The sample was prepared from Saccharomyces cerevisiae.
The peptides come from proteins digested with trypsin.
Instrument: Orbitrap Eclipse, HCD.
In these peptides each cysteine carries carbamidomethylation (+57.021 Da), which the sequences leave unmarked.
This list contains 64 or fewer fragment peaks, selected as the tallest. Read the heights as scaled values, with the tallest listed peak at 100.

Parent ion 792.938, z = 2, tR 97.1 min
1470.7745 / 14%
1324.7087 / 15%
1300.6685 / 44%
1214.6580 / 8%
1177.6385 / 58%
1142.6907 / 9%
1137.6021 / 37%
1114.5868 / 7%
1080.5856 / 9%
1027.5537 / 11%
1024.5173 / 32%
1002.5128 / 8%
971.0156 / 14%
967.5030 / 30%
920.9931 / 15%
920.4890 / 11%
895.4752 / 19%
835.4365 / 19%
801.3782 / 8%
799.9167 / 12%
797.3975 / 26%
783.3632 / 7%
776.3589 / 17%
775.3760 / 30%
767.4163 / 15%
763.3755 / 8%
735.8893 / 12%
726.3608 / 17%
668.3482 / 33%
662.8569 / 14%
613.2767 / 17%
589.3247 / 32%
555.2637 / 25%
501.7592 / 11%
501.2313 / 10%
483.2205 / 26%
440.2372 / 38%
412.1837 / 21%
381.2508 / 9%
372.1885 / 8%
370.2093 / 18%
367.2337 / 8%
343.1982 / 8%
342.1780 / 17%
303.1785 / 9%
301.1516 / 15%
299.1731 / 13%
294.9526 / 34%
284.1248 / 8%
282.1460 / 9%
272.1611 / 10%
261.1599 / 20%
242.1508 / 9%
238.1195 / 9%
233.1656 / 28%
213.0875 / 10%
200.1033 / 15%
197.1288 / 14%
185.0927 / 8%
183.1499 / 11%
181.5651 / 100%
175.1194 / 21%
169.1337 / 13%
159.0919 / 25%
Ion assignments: 175.12 = y1; 233.17 = a2; 242.15 = internal ALG; 261.16 = b2; 381.25 = internal PIK[Acetyl]; 589.32 = y10++; 613.28 = y5; 662.86 = y11++; 726.36 = y6; 797.40 = y7; 967.50 = y8; 1080.59 = y9; 1177.64 = y10; 1324.71 = y11
Possible peptides:
1. FLFPIK[Acetyl]ALGMYSR	99%
From protein: Lanosterol synthase ERG7 (ERG7, P38604) | Taxon: Saccharomyces cerevisiae | Neutral mass: 1583.861 Da